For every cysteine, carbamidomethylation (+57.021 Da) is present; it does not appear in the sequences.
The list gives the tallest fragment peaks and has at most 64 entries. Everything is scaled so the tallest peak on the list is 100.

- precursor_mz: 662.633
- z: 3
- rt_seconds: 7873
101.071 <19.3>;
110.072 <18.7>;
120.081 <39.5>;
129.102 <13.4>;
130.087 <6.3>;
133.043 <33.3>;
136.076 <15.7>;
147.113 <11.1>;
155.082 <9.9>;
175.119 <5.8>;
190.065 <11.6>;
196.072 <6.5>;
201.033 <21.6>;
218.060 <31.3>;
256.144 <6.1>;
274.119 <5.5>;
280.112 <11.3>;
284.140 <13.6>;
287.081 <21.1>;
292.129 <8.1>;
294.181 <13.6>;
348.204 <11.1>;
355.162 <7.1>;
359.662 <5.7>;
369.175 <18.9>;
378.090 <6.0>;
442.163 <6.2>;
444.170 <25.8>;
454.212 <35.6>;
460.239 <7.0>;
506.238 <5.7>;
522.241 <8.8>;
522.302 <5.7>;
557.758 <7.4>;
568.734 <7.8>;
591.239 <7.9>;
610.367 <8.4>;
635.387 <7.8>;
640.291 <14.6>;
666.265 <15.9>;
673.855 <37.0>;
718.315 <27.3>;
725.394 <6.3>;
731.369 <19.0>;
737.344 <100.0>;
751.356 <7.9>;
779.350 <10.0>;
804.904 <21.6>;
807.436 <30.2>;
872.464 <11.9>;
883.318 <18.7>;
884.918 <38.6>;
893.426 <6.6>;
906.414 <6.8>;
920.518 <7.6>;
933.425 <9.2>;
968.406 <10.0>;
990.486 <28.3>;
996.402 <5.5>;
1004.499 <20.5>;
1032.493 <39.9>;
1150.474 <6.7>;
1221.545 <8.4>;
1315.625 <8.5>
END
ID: GCCFDSRIPGVPWCFK
Reliability: high
Modifications: only the fixed ones | Calculated monoisotopic mass: 1984.8746 Da | Cleavages seen: 13 of 15 | Order taken from the database: G1-C2, S6-R7
Matched peaks:
120.081  Imm-F
129.102  y1-H2O
130.087  y1-NH3
133.043  Imm-C(cam)
147.113  y1
155.082  int(PG)
190.065  a2
218.060  b2
256.144  int(PW-CO)
284.140  int(PW)
294.181  y2
369.175  y5++
378.090  b3
442.163  b7++
444.170  int(PWC)
454.212  y3
506.238  int(FDSR)
591.239  int(PWCF)
640.291  y4
673.855  y11++
731.369  y12++
737.344  y5
804.904  y13++
883.318  b7
884.918  y14++
893.426  y7
968.406  a8
990.486  y8
996.402  b8
1150.474  b10

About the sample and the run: Organism(s): Homo sapiens. The sample: material: stimulated saliva; extract: LysC and trypsin digest; method: nano-LC C18 reversed phase, Q Exactive HF, top12 DDA HCD. Protease for the digest: trypsin. The experiment used HCD for fragmentation.